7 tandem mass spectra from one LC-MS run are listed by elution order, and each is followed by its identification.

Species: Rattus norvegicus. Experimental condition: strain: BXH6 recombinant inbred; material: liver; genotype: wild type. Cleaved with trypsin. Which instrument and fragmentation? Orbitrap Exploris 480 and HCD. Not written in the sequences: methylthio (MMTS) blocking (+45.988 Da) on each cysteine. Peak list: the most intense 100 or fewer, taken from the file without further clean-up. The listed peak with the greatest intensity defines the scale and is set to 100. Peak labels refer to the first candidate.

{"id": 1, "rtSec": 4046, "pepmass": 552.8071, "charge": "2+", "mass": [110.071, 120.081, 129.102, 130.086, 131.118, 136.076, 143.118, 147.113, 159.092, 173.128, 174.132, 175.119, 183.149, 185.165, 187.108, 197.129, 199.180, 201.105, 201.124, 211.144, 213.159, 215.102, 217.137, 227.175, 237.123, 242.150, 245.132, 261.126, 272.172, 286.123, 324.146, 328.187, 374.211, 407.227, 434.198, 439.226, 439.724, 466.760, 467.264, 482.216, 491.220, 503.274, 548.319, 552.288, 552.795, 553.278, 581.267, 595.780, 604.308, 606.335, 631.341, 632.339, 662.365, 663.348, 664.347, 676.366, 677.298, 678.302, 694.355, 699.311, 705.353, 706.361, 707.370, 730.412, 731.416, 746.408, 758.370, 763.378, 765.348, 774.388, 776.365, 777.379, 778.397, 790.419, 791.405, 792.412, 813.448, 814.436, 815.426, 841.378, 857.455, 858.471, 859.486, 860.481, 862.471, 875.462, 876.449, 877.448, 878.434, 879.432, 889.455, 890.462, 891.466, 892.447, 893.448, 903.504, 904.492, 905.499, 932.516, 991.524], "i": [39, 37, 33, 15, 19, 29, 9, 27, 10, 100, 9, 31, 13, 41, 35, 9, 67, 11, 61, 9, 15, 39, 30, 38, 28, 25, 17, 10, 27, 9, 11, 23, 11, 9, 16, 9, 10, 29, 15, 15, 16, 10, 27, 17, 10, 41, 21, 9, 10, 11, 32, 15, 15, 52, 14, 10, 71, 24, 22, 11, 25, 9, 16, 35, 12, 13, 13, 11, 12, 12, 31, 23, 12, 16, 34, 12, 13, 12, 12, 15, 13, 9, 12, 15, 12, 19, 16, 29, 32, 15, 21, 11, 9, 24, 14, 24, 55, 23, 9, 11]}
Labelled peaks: 129.10 y1-H2O; 130.09 y1-NH3; 147.11 y1; 199.18 a2; 227.18 b2; 439.72 y7++; 503.27 y4; 765.35 y6; 814.44 y7-CH4SO; 878.43 y7; 879.43 y7 M+1; 991.52 y8
Plausible peptides:
  ILLM[+15.9949]DLNEK, 90%
Modifications: oxidation on M4; Cleavages seen: 5 of 8

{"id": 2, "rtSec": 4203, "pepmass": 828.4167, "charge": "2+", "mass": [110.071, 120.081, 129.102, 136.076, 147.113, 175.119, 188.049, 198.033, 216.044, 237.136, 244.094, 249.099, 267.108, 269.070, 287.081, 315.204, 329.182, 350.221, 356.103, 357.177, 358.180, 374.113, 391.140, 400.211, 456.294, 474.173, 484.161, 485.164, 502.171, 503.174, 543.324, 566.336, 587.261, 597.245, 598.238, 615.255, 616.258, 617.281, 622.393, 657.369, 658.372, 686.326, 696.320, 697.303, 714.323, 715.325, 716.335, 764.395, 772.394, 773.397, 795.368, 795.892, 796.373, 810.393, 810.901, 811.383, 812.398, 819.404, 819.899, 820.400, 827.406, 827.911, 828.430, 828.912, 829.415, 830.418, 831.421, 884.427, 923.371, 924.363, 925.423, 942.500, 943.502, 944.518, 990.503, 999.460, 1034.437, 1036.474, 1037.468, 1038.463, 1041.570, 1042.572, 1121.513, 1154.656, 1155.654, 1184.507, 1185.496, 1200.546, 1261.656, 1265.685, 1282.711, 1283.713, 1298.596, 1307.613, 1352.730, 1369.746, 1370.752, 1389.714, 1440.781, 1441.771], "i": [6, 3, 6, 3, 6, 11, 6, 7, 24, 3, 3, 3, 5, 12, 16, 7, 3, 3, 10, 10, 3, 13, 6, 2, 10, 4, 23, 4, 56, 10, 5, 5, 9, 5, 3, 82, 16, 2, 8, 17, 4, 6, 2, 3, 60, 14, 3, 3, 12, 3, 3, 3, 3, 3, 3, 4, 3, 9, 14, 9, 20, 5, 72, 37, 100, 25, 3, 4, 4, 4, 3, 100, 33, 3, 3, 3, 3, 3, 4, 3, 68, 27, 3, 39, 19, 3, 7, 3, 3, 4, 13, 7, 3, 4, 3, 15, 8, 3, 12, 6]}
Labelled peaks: 110.07 imm H; 120.08 imm F; 129.10 y1-H2O; 147.11 y1; 249.10 b2-H2O; 267.11 b2; 315.20 y3; 622.39 y6; 819.40 prec-H2O++; 819.90 prec-NH3++; 820.40 prec-NH3++ M+1; 1034.44 b8; 1261.66 y11; 1389.71 y12
Plausible peptides:
  EHQDTFFEPPLPAK, 90%
Modifications: none; Cleavages seen: 5 of 13

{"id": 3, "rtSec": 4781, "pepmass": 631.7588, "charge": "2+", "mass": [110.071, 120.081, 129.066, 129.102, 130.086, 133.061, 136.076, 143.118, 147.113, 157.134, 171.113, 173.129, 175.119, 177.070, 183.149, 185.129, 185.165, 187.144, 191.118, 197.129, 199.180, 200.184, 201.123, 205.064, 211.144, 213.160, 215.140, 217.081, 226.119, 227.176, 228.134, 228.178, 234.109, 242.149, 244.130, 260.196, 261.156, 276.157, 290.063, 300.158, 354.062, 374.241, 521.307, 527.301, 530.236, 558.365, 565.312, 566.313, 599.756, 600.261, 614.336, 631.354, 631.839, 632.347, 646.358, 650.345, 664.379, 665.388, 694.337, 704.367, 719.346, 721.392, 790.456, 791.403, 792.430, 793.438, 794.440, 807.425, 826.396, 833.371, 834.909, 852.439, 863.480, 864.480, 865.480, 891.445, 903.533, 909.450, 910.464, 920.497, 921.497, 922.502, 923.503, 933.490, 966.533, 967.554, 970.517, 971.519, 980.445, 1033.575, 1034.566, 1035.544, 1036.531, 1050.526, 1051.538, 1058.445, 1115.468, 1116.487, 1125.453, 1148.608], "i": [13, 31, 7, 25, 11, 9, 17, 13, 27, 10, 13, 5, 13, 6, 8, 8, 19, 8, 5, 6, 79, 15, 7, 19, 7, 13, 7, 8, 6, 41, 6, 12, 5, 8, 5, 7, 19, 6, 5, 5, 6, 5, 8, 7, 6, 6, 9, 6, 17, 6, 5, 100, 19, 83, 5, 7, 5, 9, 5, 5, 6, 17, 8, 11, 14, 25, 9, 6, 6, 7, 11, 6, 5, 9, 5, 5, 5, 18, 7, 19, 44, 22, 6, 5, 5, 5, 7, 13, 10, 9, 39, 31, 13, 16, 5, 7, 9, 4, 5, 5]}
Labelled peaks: 120.08 imm F; 129.10 y1-H2O; 130.09 y1-NH3; 147.11 y1; 177.07 a2; 205.06 b2; 244.13 y2-NH3; 261.16 y2; 290.06 b3-CH4SO; 354.06 b3; 374.24 y3; 521.31 y4; 599.76 prec-CH4SO++; 600.26 prec-CH4SO++ M+1; 650.35 y5; 704.37 y6-NH3; 721.39 y6; 852.44 y7; 891.45 y8-H2O; 909.45 y8; 1058.45 y9; 1115.47 y10
Plausible peptides:
  M[+15.9949]GCGMAEFLNK, 99%
Modifications: oxidation on M1; Cleavages seen: 10 of 10
Probable co-eluting peptide: LLLGAGAVAYGVR (2+), giving 175.12 y1; 227.18 b2; 565.31 y5; 664.38 y6; 920.50 y10; 1033.58 y11

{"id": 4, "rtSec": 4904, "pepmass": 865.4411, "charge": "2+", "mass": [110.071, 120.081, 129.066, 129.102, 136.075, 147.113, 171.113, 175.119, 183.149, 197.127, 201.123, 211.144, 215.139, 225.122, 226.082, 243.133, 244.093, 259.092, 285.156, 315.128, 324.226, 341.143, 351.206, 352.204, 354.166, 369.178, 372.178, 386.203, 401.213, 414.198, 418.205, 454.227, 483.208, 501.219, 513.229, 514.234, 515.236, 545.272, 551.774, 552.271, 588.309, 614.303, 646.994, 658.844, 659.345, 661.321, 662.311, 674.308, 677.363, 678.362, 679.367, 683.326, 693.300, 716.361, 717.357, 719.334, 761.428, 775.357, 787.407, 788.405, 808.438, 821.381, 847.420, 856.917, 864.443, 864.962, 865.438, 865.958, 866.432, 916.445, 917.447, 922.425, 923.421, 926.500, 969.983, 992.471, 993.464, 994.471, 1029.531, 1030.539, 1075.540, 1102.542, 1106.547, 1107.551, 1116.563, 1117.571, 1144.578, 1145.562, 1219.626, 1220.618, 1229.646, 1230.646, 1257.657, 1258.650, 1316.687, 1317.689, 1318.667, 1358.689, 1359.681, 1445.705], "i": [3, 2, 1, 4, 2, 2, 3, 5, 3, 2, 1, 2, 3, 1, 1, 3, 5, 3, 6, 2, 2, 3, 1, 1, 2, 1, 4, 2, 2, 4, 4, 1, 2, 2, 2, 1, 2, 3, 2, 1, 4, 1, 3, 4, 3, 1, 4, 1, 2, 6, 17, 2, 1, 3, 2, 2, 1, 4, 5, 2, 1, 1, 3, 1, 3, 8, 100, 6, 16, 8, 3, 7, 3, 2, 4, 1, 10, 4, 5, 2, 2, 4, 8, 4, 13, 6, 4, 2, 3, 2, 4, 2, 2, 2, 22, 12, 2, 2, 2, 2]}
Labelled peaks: 175.12 y1; 215.14 a2; 225.12 b2-H2O; 243.13 b2; 244.09 internal-GAD; 354.17 b3-H2O; 372.18 b3; 418.21 y4; 483.21 b4-H2O; 501.22 b4; 588.31 y6; 614.30 b5; 683.33 b6-H2O; 716.36 y7; 717.36 y7 M+1; 787.41 y8; 788.41 y8 M+1; 856.92 prec-NH3++; 865.44 prec++; 916.45 y9; 917.45 y9 M+1; 1029.53 y10; 1030.54 y10 M+1; 1116.56 y11; 1117.57 y11 M+1; 1229.65 y12; 1230.65 y12 M+1; 1358.69 y13; 1359.68 y13 M+1
Plausible peptides:
  ELEELSLEAQGIGADR, 99%
Modifications: none; Cleavages seen: 11 of 15

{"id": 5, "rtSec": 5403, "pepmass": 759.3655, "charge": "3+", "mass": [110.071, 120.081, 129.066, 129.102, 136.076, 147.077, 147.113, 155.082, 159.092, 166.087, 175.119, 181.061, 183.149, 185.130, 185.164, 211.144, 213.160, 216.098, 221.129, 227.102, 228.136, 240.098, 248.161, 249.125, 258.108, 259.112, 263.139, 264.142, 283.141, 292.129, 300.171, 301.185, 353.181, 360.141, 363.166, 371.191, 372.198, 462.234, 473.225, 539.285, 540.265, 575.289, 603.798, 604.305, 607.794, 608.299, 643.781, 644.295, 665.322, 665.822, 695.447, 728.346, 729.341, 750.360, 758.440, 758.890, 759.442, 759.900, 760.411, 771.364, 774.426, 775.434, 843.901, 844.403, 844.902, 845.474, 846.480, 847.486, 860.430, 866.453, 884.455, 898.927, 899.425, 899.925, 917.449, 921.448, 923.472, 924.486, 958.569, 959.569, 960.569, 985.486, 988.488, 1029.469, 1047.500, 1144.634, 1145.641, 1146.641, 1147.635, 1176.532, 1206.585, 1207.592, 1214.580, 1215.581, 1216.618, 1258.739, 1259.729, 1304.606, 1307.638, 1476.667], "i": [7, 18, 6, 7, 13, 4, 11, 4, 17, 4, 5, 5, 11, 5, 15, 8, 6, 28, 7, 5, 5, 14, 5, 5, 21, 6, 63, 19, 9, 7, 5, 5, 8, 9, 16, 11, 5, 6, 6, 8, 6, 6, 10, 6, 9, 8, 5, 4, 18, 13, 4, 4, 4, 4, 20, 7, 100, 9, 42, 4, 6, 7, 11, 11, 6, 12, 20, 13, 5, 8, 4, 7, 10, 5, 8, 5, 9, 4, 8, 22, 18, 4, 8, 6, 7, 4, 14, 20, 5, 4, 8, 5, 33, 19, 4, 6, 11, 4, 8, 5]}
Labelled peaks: 110.07 imm H; 120.08 imm F; 129.10 y1-H2O; 147.11 y1; 216.10 b2; 240.10 internal-EAG-H2O; 258.11 internal-EAG; 259.11 internal-EAG M+1; 360.14 internal-PIC; 363.17 b3; 462.23 b4; 473.23 internal-PICL; 607.79 y12++; 608.30 y12++ M+1; 843.90 y16++; 844.40 y16++ M+1; 844.90 y16++ M+2; 860.43 y8; 898.93 y17-H2O++; 899.43 y17-H2O++ M+1; 899.93 y17-H2O++ M+2; 917.45 y9; 988.49 y10; 1214.58 y12; 1215.58 y12 M+1; 1476.67 y14
Plausible peptides:
  SQFVQPICLPEAGSSFPTGHK, 99%
Modifications: only the fixed ones; Cleavages seen: 10 of 20

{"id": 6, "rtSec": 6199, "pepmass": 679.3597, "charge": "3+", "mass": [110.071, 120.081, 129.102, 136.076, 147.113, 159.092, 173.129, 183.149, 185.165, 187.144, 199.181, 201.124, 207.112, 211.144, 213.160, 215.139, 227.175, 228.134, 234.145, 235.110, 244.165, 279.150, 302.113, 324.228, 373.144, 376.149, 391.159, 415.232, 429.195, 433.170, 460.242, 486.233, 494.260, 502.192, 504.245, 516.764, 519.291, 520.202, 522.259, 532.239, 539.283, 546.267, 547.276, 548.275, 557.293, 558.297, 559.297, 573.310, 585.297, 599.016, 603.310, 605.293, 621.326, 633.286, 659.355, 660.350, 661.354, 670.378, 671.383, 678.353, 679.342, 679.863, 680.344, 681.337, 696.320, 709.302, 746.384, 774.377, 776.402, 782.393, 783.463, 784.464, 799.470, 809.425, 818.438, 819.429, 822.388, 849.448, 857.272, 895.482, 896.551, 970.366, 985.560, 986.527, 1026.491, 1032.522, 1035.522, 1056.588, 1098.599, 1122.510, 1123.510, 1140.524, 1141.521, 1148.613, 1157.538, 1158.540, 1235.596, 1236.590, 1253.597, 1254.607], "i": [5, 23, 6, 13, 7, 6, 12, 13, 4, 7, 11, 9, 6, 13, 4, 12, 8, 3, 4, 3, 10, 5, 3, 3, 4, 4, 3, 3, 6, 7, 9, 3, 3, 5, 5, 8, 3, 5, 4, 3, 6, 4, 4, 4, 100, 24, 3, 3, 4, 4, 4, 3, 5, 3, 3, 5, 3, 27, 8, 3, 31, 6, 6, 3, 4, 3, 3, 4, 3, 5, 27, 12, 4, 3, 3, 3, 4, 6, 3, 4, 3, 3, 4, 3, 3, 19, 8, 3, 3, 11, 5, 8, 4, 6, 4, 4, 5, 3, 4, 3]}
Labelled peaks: 120.08 imm F; 129.10 y1-H2O; 136.08 imm Y; 147.11 y1; 173.13 internal-SI-CO; 183.15 internal-LP-CO; 185.17 internal-IV-CO; 199.18 internal-II-CO; 201.12 internal-SI; 207.11 a2; 211.14 internal-LP; 213.16 internal-IV; 227.18 internal-II; 234.15 y2; 235.11 b2; 279.15 y5++; 324.23 internal-ILP; 376.15 internal-PYD; 391.16 b4-H2O; 433.17 internal-GPYD; 460.24 y4; 494.26 a5; 504.25 b5-H2O; 522.26 b5; 539.28 y5-H2O; 557.29 y5; 558.30 y5 M+1; 559.30 y5 M+2; 603.31 b6-H2O; 621.33 b6; 670.38 y6; 671.38 y6 M+1; 783.46 y7; 784.46 y7 M+1; 849.45 y16-NH3++; 896.55 y8; 1098.60 y10; 1122.51 b11-H2O; 1123.51 b11-H2O M+1; 1140.52 b11; 1141.52 b11 M+1; 1235.60 b12-H2O; 1236.59 b12-H2O M+1; 1253.60 b12; 1254.61 b12 M+1
Plausible peptides:
  FSSSIVGPYDSIILPPESK, 99%
Modifications: none; Cleavages seen: 11 of 18

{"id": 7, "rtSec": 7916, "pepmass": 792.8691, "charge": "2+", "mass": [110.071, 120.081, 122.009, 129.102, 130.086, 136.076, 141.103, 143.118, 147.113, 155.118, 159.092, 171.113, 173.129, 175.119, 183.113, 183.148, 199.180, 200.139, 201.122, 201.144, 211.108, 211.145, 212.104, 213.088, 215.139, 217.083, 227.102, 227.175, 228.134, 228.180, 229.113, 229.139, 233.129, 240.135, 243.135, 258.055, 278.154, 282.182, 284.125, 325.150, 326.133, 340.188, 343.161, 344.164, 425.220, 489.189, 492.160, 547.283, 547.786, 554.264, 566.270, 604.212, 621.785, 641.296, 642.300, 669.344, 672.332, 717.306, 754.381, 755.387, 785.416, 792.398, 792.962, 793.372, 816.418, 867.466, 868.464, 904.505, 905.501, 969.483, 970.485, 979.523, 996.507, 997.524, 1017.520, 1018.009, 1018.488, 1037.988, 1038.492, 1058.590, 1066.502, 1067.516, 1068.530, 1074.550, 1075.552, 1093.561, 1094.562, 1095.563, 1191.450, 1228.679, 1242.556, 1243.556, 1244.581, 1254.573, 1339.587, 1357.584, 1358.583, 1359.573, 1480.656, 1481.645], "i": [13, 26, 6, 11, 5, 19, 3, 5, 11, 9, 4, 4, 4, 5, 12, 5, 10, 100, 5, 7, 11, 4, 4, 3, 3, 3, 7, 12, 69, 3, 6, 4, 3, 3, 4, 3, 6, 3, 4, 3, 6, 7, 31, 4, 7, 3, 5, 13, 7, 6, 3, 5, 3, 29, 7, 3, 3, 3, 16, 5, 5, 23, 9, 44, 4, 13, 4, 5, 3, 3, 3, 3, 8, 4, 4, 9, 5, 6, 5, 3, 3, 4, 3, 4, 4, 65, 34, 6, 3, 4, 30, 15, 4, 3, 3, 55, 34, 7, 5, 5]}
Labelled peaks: 120.08 imm F; 129.10 y1-H2O; 130.09 y1-NH3; 147.11 y1; 173.13 internal-IS-CO; 183.11 internal-IS-H2O; 199.18 internal-LI-CO; 200.14 a2; 201.12 internal-IS; 201.14 a2 M+1; 211.11 b2-NH3; 215.14 internal-EL-CO; 217.08 internal-SE; 227.10 internal-PE; 227.18 internal-LI; 228.13 b2; 228.18 internal-LI M+1; 229.14 b2 M+1; 243.14 internal-EL; 278.15 y2; 325.15 b3-H2O; 326.13 b3-NH3; 340.19 internal-PEL; 343.16 b3; 344.16 b3 M+1; 425.22 y3; 492.16 b4; 547.28 y9++; 547.79 y9++ M+1; 554.26 y4; 621.79 y10++; 641.30 y5; 642.30 y5 M+1; 669.34 internal-PELISE; 754.38 y6; 755.39 y6 M+1; 867.47 y7; 868.46 y7 M+1; 996.51 y8; 1093.56 y9; 1094.56 y9 M+1; 1095.56 y9 M+2; 1242.56 y10; 1243.56 y10 M+1; 1357.58 y11; 1358.58 y11 M+1
Plausible peptides:
  NLDCPELISEFMK, 90%
Modifications: only the fixed ones; Cleavages seen: 11 of 12